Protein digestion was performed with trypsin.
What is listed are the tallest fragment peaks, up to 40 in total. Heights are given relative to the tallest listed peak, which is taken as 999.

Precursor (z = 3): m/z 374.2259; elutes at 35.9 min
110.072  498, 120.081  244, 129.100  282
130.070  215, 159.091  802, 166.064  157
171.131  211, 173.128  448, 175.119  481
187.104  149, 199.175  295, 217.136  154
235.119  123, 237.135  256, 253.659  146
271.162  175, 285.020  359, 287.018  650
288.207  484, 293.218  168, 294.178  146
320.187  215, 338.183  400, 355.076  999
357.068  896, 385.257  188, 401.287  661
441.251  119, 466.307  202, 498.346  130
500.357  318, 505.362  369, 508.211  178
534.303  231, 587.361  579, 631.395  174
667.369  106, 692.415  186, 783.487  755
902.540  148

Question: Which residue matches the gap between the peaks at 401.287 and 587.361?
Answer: The spacing of 186.074 matches tryptophan (W), whose residue mass is 186.079.

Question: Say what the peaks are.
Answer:
ion	m/z
imm H	110.072
imm W	159.091
a2	173.128
y1	175.119
int. HP	235.119
int. VH	237.135
y2	288.207
b3	338.183
y3	401.287
b5	534.303
y4	587.361
y6	783.487

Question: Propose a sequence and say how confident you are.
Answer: TVHPVWLLR - 99%

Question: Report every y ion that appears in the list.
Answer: y1, y2, y3, y4 and y6.

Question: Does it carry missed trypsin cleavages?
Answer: There are none.

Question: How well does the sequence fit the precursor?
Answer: Theoretical m/z 374.2257; mass error +0.5 ppm.